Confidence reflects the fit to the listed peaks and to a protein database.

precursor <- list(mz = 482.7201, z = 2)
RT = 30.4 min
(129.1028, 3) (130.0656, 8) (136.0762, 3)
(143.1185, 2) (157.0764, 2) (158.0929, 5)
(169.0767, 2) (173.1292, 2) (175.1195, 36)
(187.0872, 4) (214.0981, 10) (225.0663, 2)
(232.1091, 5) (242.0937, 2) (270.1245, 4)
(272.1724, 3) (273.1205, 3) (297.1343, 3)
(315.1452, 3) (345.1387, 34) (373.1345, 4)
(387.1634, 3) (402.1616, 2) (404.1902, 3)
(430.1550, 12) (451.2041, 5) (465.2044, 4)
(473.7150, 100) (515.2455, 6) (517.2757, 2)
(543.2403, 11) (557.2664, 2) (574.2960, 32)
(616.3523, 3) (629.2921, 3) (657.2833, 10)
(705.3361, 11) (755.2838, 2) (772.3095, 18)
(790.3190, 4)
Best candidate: [Carbamidomethyl]-W[Oxidation]MGLNDR, probability 0.85
Mods: carbamidomethylation on the N-terminus and oxidation on W1
Formula: C40H61N13O13S
Calculated monoisotopic mass: 963.4233 Da
Organism: Homo sapiens
Annotation: y1-NH3 = 158.0929, y1 = 175.1195, a1 = 232.1091, y2-NH3 = 273.1205, b2-H2O = 373.1345, y3-NH3 = 387.1634, y3 = 404.1902, b3-H2O = 430.1550, p-H2O^2 = 473.7150, y4 = 517.2757, b4-H2O = 543.2403, y5-NH3 = 557.2664, y5 = 574.2960, b5-H2O = 657.2833, y6 = 705.3361, b6-H2O = 772.3095, b6 = 790.3190

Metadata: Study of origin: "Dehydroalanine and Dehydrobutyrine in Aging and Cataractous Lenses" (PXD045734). The analysed material came from Homo sapiens. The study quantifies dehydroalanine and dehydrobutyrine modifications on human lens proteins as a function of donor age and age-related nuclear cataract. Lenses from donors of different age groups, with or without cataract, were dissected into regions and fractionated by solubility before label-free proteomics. Recorded for this sample: material: lens fiber cells; extract: urea-insoluble fraction. The proteins underwent trypsin digestion. Instrument = Q Exactive; fragmentation = HCD.